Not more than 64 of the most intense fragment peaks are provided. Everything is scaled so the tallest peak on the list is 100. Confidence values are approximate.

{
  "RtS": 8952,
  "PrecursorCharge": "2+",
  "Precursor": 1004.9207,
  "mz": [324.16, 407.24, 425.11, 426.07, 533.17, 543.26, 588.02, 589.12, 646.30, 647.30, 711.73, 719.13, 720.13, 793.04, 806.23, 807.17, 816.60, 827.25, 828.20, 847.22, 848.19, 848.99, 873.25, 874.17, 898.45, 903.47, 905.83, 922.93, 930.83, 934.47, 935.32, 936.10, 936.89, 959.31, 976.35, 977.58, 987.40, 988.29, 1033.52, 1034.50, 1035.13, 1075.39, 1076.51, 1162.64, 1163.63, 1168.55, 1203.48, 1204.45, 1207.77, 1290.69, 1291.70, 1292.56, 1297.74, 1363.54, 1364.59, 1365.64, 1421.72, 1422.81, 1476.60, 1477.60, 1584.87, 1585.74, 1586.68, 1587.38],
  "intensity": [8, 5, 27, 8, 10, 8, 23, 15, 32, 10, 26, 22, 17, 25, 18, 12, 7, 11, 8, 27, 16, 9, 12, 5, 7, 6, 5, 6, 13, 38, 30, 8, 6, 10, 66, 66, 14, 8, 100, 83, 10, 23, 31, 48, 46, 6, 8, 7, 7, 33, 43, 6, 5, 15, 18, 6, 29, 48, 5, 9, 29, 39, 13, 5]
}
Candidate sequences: {"(+229.16)-DTSLC(+57.02)GAVEQMYC(+57.02)DM": "99%"}
Mods: a TMT 6/10/11-plex tag on the N-terminus, carbamidomethylation on C5 and carbamidomethylation on C13; Theoretical neutral mass: 2007.8249 Da; Explained intensity: 53%; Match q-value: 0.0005; Species: Paratrimastix pyriformis; Precursor neutral mass: 2007.827 Da; Peptide ends: one end was not made by the enzyme; Order not shown by the fragments: D1-S3, G6-A7, C13-M15
Peak assignments: 407.24 is y3-H2O, 425.11 is y3, 426.07 is y3 M+1, 533.17 is b3, 588.02 is y4, 646.30 is b4, 647.30 is b4 M+1, 719.13 is y5, 806.23 is b5, 847.22 is y6, 848.19 is y6 M+1, 934.47 is b7, 959.31 is y7-NH3, 976.35 is y7, 1033.52 is b8, 1034.50 is b8 M+1, 1075.39 is y8, 1162.64 is b9, 1203.48 is y10, 1204.45 is y10 M+1, 1290.69 is b10, 1363.54 is y11, 1421.72 is b11, 1476.60 is y12, 1584.87 is b12

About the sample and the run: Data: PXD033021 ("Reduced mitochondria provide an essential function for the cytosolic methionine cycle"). Species: Paratrimastix pyriformis. Recorded for this sample: material: cells; tmt channels: differential centrifugation subcellular fractions (LOPIT). Proteins were subjected to digestion with trypsin. Instrument: Orbitrap Fusion; fragmentation: CID. Fragments were measured at unit resolution, so match them within 0.5 m/z.